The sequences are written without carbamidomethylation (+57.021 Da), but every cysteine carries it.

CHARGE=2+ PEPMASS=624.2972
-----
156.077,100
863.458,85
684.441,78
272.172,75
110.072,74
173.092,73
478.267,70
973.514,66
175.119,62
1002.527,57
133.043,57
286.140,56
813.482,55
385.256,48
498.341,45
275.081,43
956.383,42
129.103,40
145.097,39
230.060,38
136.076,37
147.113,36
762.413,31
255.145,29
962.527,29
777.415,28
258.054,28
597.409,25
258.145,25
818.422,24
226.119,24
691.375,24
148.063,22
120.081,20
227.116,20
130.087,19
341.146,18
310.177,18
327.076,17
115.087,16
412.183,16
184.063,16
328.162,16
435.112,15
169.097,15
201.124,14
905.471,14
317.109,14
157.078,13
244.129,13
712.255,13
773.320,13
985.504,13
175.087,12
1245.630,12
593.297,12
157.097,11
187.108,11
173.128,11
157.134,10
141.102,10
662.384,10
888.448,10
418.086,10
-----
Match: CNCESVILPR
How sure: confident, 99%
PTMs: only the fixed ones | Molecular formula: C50H86N16O17S2 | Precursor error: +0.0 ppm | Share of listed intensity explained: 32% | Backbone bonds with an ion: 8 of 9 | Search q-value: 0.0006 | Protein: Uncharacterized protein CG1161 (LOC118280163, A0A9R0ERQ0) | Protein positions: 61-70 | Species: Spodoptera frugiperda | Order taken from the database: C1-N2
Peaks accounted for: 175.119 y1, 272.172 y2, 385.256 y3, 498.341 y4, 597.409 y5, 684.441 y6, 813.482 y7, 973.514 y8, 275.081 b2, 435.112 b3, 255.145 y2-NH3, 258.054 b2-NH3, 418.086 b3-NH3, 133.043 a1

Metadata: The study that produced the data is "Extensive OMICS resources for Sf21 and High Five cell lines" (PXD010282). The study covers Spodoptera frugiperda and Trichoplusia ni. The sample: strain: Sf21; material: cells; extract: tryptic peptides, high pH reversed-phase prefractionated; method: MaxQuant Andromeda peak list, HCD FTMS. Peptides were generated by digestion with trypsin. Fragments with a clear isotope pattern were recalculated as singly charged ions.